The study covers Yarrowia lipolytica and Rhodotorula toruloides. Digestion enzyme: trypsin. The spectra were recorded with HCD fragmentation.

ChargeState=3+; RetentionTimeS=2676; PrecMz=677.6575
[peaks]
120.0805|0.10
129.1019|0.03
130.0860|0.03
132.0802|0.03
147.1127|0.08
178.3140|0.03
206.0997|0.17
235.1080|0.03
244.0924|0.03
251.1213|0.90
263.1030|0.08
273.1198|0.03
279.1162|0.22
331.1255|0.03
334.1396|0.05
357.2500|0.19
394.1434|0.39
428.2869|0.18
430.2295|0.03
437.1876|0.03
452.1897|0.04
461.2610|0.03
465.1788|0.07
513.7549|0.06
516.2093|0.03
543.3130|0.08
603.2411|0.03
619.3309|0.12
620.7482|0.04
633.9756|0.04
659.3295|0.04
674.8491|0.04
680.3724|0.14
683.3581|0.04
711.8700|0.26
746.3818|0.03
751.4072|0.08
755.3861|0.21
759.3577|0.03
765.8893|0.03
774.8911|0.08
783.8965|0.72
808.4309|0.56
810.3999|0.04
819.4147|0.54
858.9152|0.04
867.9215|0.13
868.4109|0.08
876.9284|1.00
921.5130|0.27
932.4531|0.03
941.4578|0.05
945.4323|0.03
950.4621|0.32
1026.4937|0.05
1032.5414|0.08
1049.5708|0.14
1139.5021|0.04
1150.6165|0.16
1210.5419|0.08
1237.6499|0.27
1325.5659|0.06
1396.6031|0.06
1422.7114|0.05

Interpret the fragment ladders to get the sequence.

Since the precursor at m/z 677.6575 has charge 3+, its neutral mass is 2029.951 Da.

The y series goes from the C-terminus, and its starting value is water plus a proton (19.018):
y1 147.1127: +128.0949 = K
y3 357.2500: +210.1373 = tentatively L/I + P, order unknown
y4 428.2869: +71.0369 = A
y5 543.3130: +115.0261 = D
y6 680.3724: +137.0594 = H
y7 751.4072: +71.0348 = A
y8 808.4309: +57.0237 = G
y9 921.5130: +113.0821 = L/I
y10 1049.5708: +128.0578 = Q
y11 1150.6165: +101.0457 = T
y12 1237.6499: +87.0334 = S
Step from the last y ion to MH+: 793.31 = a gap, not read here

Beginning at a proton (1.007), read the b ions from the N-terminus:
b2 279.1162: +278.1089 = tentatively D + Y, or F + M, order unknown
b3 394.1434: +115.0272 = D
b4 465.1788: +71.0354 = A

Given the precursor mass, the b ion at 465.1788 and the y ion at 1237.6499 break bonds that are 329.14 apart: a gap, not read here

Partial sequence: [gap 278.1089]DA[gap 329.14]STQLGAHDA[gap 210.1373]K. Read L as L or I.

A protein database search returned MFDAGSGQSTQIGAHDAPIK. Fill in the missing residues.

MF weighs 278.109, for the gap of 278.1089.
GSGQ weighs 329.134, for the gap of 329.14.
PI weighs 210.137, for the gap of 210.1373.
Its calculated mass is 2029.953 Da, and the precursor gives 2029.951.

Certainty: near certain, 99%
Fragment annotation: 120.0805 immonium F; 129.1019 y1-H2O; 130.0860 y1-NH3; 147.1127 y1; 235.1080 internal FD-CO; 244.0924 internal DAG; 251.1213 a2; 263.1030 internal FD; 273.1198 internal SGQ; 279.1162 b2; 331.1255 internal DAGS; 334.1396 internal FDA; 357.2500 y3; 394.1434 b3; 428.2869 y4; 430.2295 internal STQI; 437.1876 a4; 461.2610 y9 2+; 465.1788 b4; 543.3130 y5; 619.3309 y12 2+; 633.9756 y19 3+; 674.8491 y13-NH3 2+; 680.3724 y6; 683.3581 y13 2+; 711.8700 y14 2+; 746.3818 y15-H2O 2+; 751.4072 y7; 755.3861 y15 2+; 774.8911 y16-H2O 2+; 783.8965 y16 2+; 808.4309 y8; 819.4147 y17 2+; 867.9215 y18-H2O 2+; 868.4109 y18-NH3 2+; 876.9284 y18 2+; 921.5130 y9; 941.4578 y19-H2O 2+; 950.4621 y19 2+; 1032.5414 y10-NH3; 1049.5708 y10; 1150.6165 y11; 1237.6499 y12